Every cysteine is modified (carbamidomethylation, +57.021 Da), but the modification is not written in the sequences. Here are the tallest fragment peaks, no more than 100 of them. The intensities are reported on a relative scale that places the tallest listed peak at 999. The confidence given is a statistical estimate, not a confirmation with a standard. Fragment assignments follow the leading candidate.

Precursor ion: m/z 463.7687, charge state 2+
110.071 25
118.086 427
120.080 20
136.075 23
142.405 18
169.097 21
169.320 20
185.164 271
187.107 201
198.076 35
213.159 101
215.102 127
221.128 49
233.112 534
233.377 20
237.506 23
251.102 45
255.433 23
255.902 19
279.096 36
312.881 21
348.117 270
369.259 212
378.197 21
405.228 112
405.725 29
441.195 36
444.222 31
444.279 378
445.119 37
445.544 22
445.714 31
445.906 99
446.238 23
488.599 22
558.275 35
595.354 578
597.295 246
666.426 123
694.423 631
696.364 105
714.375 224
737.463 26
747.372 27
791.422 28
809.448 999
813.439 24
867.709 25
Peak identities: 118.09 = y1, 233.11 = y2, 558.28 = y5, 714.38 = y6, 813.44 = y7, 213.16 = b2, 369.26 = b3, 595.35 = b5, 694.42 = b6, 809.45 = b7, 405.23 = b7^2, 215.10 = y2-H2O, 696.36 = y6-H2O, 185.16 = a2, 666.43 = a6, 441.20 = internal PEVD
Peptide candidates: {"LVRPEVDV": "99%"}
Calculated mass: 925.5233 Da
Explained intensity: 70%
Protein: Albumin (ALB, P02768)
Location: 139-146
Species: Homo sapiens
Measured neutral mass: 925.523 Da
Specificity: one end was not made by the enzyme

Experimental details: The sample comes from Homo sapiens. Conditions of this sample: material: tracheal aspirate; clinical group: intubated premature infant with lung injury. Protein digestion was performed with trypsin. The measurements used Q Exactive as the mass spectrometer and HCD for fragmentation.